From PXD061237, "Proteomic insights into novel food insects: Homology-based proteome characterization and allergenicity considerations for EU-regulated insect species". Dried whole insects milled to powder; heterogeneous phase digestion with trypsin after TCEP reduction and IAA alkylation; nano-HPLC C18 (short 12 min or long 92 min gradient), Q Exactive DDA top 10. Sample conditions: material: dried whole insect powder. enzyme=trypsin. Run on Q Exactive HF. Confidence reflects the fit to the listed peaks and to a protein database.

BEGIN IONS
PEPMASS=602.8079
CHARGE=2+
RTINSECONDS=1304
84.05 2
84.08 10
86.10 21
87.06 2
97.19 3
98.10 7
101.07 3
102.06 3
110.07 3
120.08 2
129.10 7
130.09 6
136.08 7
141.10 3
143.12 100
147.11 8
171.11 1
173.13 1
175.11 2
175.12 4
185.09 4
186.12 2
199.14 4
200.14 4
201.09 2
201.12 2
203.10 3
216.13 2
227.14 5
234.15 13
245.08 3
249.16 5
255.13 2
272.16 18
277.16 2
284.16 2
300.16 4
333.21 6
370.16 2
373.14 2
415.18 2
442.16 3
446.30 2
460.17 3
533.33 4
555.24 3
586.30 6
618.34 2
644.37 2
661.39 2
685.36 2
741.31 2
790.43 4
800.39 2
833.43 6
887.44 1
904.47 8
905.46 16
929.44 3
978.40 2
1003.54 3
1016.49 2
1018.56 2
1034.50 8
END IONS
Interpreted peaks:
- 147.11: y1 +K
- 234.15: y2 +S
- 333.21: y3 +V
- 446.30: y4 +L
- 533.33: y5 +S
- 661.39: y6 +Q
- 790.43: y7 +E
- 905.46: y8 +D
- 1034.50: y9 +E
- 171.11: b1 +[+57.0215]-L
- 300.16: b2 +E
- 415.18: b3 +D
- 129.10: y1-H2O
- 130.09: y1-NH3
- 216.13: y2-H2O
- 644.37: y6-NH3
- 1016.49: y9-H2O
- 741.31: b6-H2O
- 143.12: a1
- 272.16: a2
- 173.13: int(SL-CO)
- 201.12: int(SL)
- 245.08: int(ED)
- 373.14: int(DEQ)
- 460.17: int(DEQS)
- 84.05: immonium E-H2O
- 84.08: immonium K-NH3
- 86.10: immonium L/I
- 101.07: immonium Q
- 102.06: immonium E
Top hit: [+57.0215]-LEDEQSLVSK, 0.85 or another sequence or form, 0.15
Mods: carbamidomethylation on the N-terminus
Elemental formula: C50H85N13O21
Calculated monoisotopic mass: 1203.5983 Da
Protein match: Myosin heavy chain isoform L (Mhc, A0A1B1NJ80)
Residues: 1101-1110
Observed mass: 1203.601 Da
Stretches of unproven order: none